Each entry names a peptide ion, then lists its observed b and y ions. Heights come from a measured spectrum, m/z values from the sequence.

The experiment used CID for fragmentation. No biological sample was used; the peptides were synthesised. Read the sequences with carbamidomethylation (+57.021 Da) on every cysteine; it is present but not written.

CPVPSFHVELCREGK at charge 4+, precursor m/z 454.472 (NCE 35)
147.113	1	y_1
163.764	1	y_4^3
167.092	1	y_3^2
204.134	7	y_2
217.108	1	y_5^3
245.143	1	y_4^2
258.091	2	b_2
325.158	1	y_5^2
330.839	1	y_8^3
333.177	1	y_3
357.159	8	b_3
376.526	20	y_9^3
381.700	6	y_6^2
413.189	6	b_7^2
425.549	4	y_10^3
454.212	1	b_4
462.723	2	b_8^2
486.910	100	y_12^3
489.278	2	y_4
494.904	1	b_12^3
495.755	16	y_8^2
519.933	21	y_13^3
527.245	3	b_9^2
537.918	22	b_13^3
541.244	2	b_5
552.284	4	y_14^3
556.926	16	b_14^3
564.285	15	y_9^2
583.787	1	b_10^2
637.819	3	y_10^2
649.309	1	y_5
663.802	1	b_11^2
681.335	9	y_11^2
688.312	4	b_6
729.862	35	y_12^2
741.853	1	b_12^2
762.393	2	y_6
779.396	1	y_13^2
825.371	1	b_7
891.435	1	y_7
924.440	1	b_8
990.504	1	y_8
1127.563	1	y_9

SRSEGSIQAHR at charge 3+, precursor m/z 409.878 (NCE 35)
122.574	1	b_2^2
156.593	7	y_2^2
166.090	1	b_3^2
175.119	20	y_1
192.111	5	y_3^2
230.611	2	b_4^2
244.140	6	b_2
256.140	11	y_4^2
259.122	4	b_5^2
302.638	10	b_6^2
312.178	41	y_2
312.682	41	y_5^2
331.172	2	b_3
356.198	10	y_6^2
359.180	21	b_7^2
383.215	95	y_3
423.209	14	b_8^2
449.230	6	y_8^2
458.728	8	b_9^2
460.215	14	b_4
492.746	20	y_9^2
511.274	100	y_4
517.237	26	b_5
527.257	46	b_10^2
570.797	3	y_10^2
604.269	69	b_6
624.358	5	y_5
711.390	1	y_6
717.353	30	b_7
845.411	4	b_8
916.448	2	b_9

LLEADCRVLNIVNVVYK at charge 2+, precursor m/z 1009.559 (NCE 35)
310.176	10	y_2
356.218	2	b_3
409.245	16	y_3
427.255	4	b_4
474.779	2	y_8^2
479.245	1	b_8^2
508.313	12	y_4
531.321	9	y_9^2
542.282	5	b_5
592.808	29	b_10^2
622.356	28	y_5
649.350	32	b_11^2
698.884	12	b_12^2
702.313	7	b_6
721.424	24	y_6
738.921	100	y_12^2
755.906	29	b_13^2
805.440	74	b_14^2
831.953	35	y_14^2
834.508	21	y_7
854.974	11	b_15^2
858.414	18	b_7
896.475	28	y_15^2
936.506	38	b_16^2
948.551	33	y_8
957.482	52	b_8
1061.635	11	y_9
1070.566	38	b_9
1160.704	8	y_10
1184.609	28	b_10
1297.693	62	b_11
1316.805	9	y_11
1396.762	67	b_12
1476.836	14	y_12
1510.805	22	b_13
1591.862	8	y_13
1609.873	42	b_14
1708.941	66	b_15
1791.942	2	y_15
1872.005	17	b_16

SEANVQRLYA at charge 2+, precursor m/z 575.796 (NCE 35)
217.082	4	b_2
253.118	19	y_2
288.119	2	b_3
366.202	2	y_3
375.219	1	y_6^2
393.199	1	b_7^2
402.162	1	b_4
432.240	1	y_7^2
449.741	11	b_8^2
467.759	7	y_8^2
501.230	7	b_5
522.303	46	y_4
531.272	100	b_9^2
629.289	2	b_6
650.362	14	y_5
749.430	5	y_6
785.390	6	b_7
863.473	5	y_7
898.474	39	b_8
934.510	5	y_8
1061.537	1	b_9

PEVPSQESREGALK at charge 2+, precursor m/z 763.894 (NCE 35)
227.103	13	b_2
260.197	3	y_2
326.171	17	b_3
331.234	2	y_3
380.719	1	y_7^2
388.255	6	y_4
423.224	1	b_4
445.241	1	y_8^2
509.270	2	y_9^2
510.256	2	b_5
517.298	2	y_5
570.270	2	b_10^2
601.312	77	y_11^2
634.299	15	b_12^2
638.314	4	b_6
650.846	100	y_12^2
673.399	4	y_6
690.841	11	b_13^2
715.368	12	y_13^2
767.357	1	b_7
854.389	1	b_8
889.474	8	y_8
1010.490	3	b_9
1017.532	2	y_9
1104.564	7	y_10
1139.533	6	b_10
1196.554	3	b_11
1201.617	72	y_11
1267.591	8	b_12
1300.686	5	y_12
1380.675	8	b_13
1429.728	1	y_13

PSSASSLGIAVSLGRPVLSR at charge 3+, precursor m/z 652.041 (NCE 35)
185.092	1	b_2
262.151	1	y_2
272.124	4	b_3
286.182	1	y_5^2
343.161	4	b_4
364.232	1	y_6^2
375.235	1	y_3
430.193	3	b_5
449.285	5	y_8^2
474.303	1	y_4
492.801	3	y_9^2
517.225	3	b_6
542.335	4	y_10^2
571.356	5	y_5
577.854	8	y_11^2
630.309	15	b_7
634.396	29	y_12^2
662.907	49	y_13^2
687.331	2	b_8
692.383	6	b_15^2
719.449	15	y_14^2
727.457	3	y_6
762.965	35	y_15^2
784.479	2	y_7
790.444	11	b_17^2
800.415	4	b_9
806.481	64	y_16^2
841.999	28	y_17^2
871.452	7	b_10
885.515	100	y_18^2
890.502	4	b_19^2
897.563	2	y_8
929.031	58	y_19^2
970.520	1	b_11
1057.552	1	b_12
1083.663	1	y_10
1154.700	1	y_11
1170.636	1	b_13
1692.964	1	b_18

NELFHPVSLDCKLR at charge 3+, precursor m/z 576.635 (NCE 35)
175.119	1	y_1
244.093	11	b_2
288.668	12	y_4^2
321.156	1	b_5^2
346.181	1	y_5^2
357.177	13	b_3
369.682	1	b_6^2
402.723	2	y_6^2
416.298	2	y_3
419.216	1	b_7^2
446.239	4	y_7^2
495.774	5	y_8^2
504.245	4	b_4
519.274	8	b_9^2
544.300	20	y_9^2
576.329	1	y_4
612.830	28	y_10^2
641.304	3	b_5
656.803	1	b_11^2
686.364	53	y_11^2
691.356	3	y_5
738.357	1	b_6
742.906	100	y_12^2
777.393	1	b_13^2
804.440	1	y_6
807.427	5	y_13^2
837.425	1	b_7
891.472	2	y_7
924.457	1	b_8
990.540	1	y_8
1037.542	1	b_9
1087.593	6	y_9
1152.568	2	b_10
1312.599	1	b_11
1371.720	1	y_11

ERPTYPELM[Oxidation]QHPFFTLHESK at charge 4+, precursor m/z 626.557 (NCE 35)
182.097	1	y_3^2
192.106	1	b_3^2
205.115	1	y_5^3
234.145	3	y_2
238.798	1	y_6^3
250.627	1	y_4^2
286.151	2	b_2
307.169	2	y_5^2
324.161	3	b_5^2
357.693	1	y_6^2
363.187	1	y_3
369.194	1	y_9^3
372.687	3	b_6^2
383.204	1	b_3
431.227	1	y_7^2
437.209	5	b_7^2
457.567	2	y_11^3
466.887	3	b_11^3
484.251	8	b_4
493.751	8	b_8^2
499.238	3	b_12^3
500.246	5	y_4
506.578	1	y_12^3
544.273	17	y_13^3
548.261	2	b_13^3
553.287	4	y_9^2
567.268	9	b_9^2
597.284	3	b_14^3
613.330	26	y_5
619.638	100	y_15^3
621.817	2	y_10^2
631.298	1	b_10^2
647.315	40	b_5
668.661	4	b_16^3
673.993	3	y_16^3
685.846	3	y_11^2
707.675	1	y_17^3
714.347	5	b_17^3
714.378	5	y_6
740.026	3	y_18^3
744.367	2	b_6
748.354	2	b_12^2
757.362	14	b_18^3
759.364	22	y_12^2
786.372	4	b_19^3
815.906	33	y_13^2
821.888	2	b_13^2
861.446	3	y_7
873.410	9	b_7
880.427	14	y_14^2
895.422	1	b_14^2
928.954	37	y_15^2
945.946	1	b_15^2
986.494	1	b_8
1010.485	1	y_16^2
1105.568	3	y_9
1135.539	1	b_18^2
1495.700	1	b_12

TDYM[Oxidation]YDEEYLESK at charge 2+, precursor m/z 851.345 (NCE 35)
363.187	9	y_3
380.145	5	b_3
476.271	11	y_4
506.727	1	y_8^2
527.181	14	b_4
588.259	1	y_9^2
639.335	18	y_5
661.776	3	y_10^2
690.244	12	b_5
743.308	100	y_11^2
768.377	11	y_6
800.822	3	y_12^2
805.271	8	b_6
897.420	14	y_7
934.313	4	b_7
1012.447	37	y_8
1063.356	8	b_8
1175.510	64	y_9
1226.419	10	b_9
1322.546	21	y_10
1339.503	14	b_10
1468.546	14	b_11
1485.609	5	y_11
1555.578	2	b_12
1600.636	1	y_12

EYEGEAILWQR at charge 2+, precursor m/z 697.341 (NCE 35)
293.113	3	b_2
303.178	15	y_2
358.216	2	y_5^2
393.735	1	y_6^2
422.156	4	b_3
458.256	1	y_7^2
479.177	2	b_4
489.257	86	y_3
551.288	6	y_9^2
602.341	100	y_4
608.220	9	b_5
679.257	93	b_6
715.425	30	y_5
786.462	36	y_6
792.341	31	b_7
905.425	36	b_8
915.505	7	y_7
972.526	16	y_8
1091.504	15	b_9
1101.569	11	y_9
1219.563	6	b_10
1264.632	2	y_10

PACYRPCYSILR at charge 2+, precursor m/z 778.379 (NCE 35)
288.203	3	y_2
329.128	8	b_3
373.176	1	b_6^2
401.287	4	y_3
406.210	1	y_6^2
453.191	2	b_7^2
454.737	3	y_7^2
488.319	6	y_4
492.191	4	b_4
532.787	5	y_8^2
578.239	14	b_9^2
614.319	16	y_9^2
634.781	10	b_10^2
648.292	35	b_5
651.382	8	y_5
691.323	6	b_11^2
694.334	8	y_10^2
729.853	7	y_11^2
745.345	10	b_6
811.413	3	y_6
905.376	5	b_7
908.466	100	y_7
1064.567	2	y_8
1068.439	7	b_8
1155.471	8	b_9
1227.630	1	y_9
1268.555	18	b_10
1381.639	40	b_11
1387.661	1	y_10
1458.698	1	y_11

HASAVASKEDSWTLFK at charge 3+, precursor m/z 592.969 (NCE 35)
184.090	1	b_4^2
204.136	1	y_3^2
209.103	19	b_2
269.143	3	b_6^2
294.181	13	y_2
296.135	2	b_3
312.659	1	b_7^2
367.172	9	b_4
376.706	3	b_8^2
391.216	1	y_6^2
407.265	6	y_3
441.227	8	b_9^2
466.241	20	b_5
498.741	22	b_10^2
508.313	12	y_4
513.251	1	y_8^2
537.278	23	b_6
542.257	3	b_11^2
577.298	15	y_9^2
620.814	14	y_10^2
624.310	19	b_7
635.297	4	b_12^2
656.333	9	y_11^2
685.820	6	b_13^2
694.392	8	y_5
705.867	4	y_12^2
741.385	11	y_13^2
742.362	15	b_14^2
752.405	10	b_8
781.424	25	y_6
784.901	100	y_14^2
815.897	6	b_15^2
820.420	68	y_15^2
881.448	1	b_9
896.451	30	y_7
996.474	2	b_10
1025.494	39	y_8
1083.506	1	b_11
1153.589	3	y_9
1240.621	3	y_10
1311.658	2	y_11

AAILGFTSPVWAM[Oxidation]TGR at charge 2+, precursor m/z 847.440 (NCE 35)
256.166	2	b_3
333.188	3	y_3
369.250	4	b_4
426.271	6	b_5
467.234	1	y_8^2
480.223	7	y_4
510.750	1	y_9^2
551.261	17	y_5
561.274	5	y_10^2
573.340	16	b_6
634.808	1	y_11^2
663.319	3	y_12^2
674.387	18	b_7
719.861	28	y_13^2
737.340	23	y_6
761.419	25	b_8
776.403	9	y_14^2
836.408	2	y_7
858.472	1	b_9
933.461	100	y_8
957.540	11	b_10
1020.493	66	y_9
1121.541	53	y_10
1143.620	8	b_11
1214.657	5	b_12
1268.609	20	y_11
1325.631	35	y_12
1361.692	3	b_13
1438.715	3	y_13
1462.740	2	b_14
1519.761	1	b_15
1551.799	1	y_14

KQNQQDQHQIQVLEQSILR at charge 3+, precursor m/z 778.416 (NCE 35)
257.161	2	b_2
288.203	5	y_2
314.164	1	b_5^2
371.204	5	b_3
373.214	2	y_6^2
401.287	9	y_3
479.290	1	y_8^2
488.319	17	y_4
499.262	4	b_4
504.236	22	b_8^2
543.319	6	y_9^2
568.266	100	b_9^2
616.378	46	y_5
624.808	43	b_10^2
627.321	11	b_5
688.837	40	b_11^2
732.420	21	y_12^2
738.371	95	b_12^2
742.348	87	b_6
745.420	62	y_6
794.913	26	b_13^2
796.449	11	y_13^2
858.504	85	y_7
859.434	59	b_14^2
870.406	14	b_7
917.992	4	y_15^2
923.464	19	b_15^2
957.573	58	y_8
966.980	8	b_16^2
982.021	7	y_16^2
1007.465	24	b_8
1023.522	9	b_17^2
1039.043	46	y_17^2
1080.064	20	b_18^2
1085.631	74	y_9
1103.072	9	y_18^2
1135.524	5	b_9
1198.715	57	y_10
1248.608	2	b_10
1326.774	10	y_11
1463.833	2	y_12
1475.735	1	b_12
1706.918	1	y_14